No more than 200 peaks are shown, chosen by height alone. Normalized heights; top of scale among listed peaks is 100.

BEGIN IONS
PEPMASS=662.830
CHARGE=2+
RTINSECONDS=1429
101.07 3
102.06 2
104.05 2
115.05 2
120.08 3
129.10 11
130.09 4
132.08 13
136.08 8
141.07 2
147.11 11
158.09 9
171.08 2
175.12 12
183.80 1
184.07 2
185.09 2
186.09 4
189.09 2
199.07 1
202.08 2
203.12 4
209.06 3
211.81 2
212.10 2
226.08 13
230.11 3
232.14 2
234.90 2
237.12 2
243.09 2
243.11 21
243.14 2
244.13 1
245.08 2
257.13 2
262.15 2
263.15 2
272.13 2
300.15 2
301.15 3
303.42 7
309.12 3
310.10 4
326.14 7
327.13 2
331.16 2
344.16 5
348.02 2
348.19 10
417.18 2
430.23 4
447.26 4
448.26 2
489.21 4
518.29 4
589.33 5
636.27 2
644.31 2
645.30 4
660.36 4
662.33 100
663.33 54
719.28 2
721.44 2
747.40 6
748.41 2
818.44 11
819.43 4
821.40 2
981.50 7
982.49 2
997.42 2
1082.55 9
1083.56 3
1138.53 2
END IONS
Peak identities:
m/z 101.07: immonium Q
m/z 129.10: y1-H2O
m/z 130.09: y1-NH3
m/z 136.08: immonium Y
m/z 147.11: y1
m/z 184.07: internal NS-H2O
m/z 202.08: internal NS
m/z 212.10: internal QT-H2O
m/z 226.08: b2-NH3
m/z 230.11: internal QT
m/z 243.11: b2
m/z 301.15: internal VNS
m/z 326.14: b3-H2O
m/z 327.13: b3-NH3
m/z 331.16: y3-NH3
m/z 344.16: b3
m/z 348.19: y3
m/z 430.23: y4-NH3
m/z 447.26: y4
m/z 448.26: y4 M+1
m/z 489.21: b4-H2O
m/z 518.29: y5
m/z 589.33: y6
m/z 660.36: y7
m/z 747.40: y8
m/z 748.41: y8 M+1
m/z 818.44: y9
m/z 819.43: y9 M+1
m/z 981.50: y10
m/z 1082.55: y11
m/z 1083.56: y11 M+1
Potential peptides:
1) NQTYASAAAVNSK	99%
Modifications: none
Calculated mass: 1323.6419 Da
Matched intensity: 39%
Bonds covered: 10 of 12
Neutral mass: 1323.645 Da

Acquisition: Digestion was done with trypsin. The spectra were recorded with HCD fragmentation.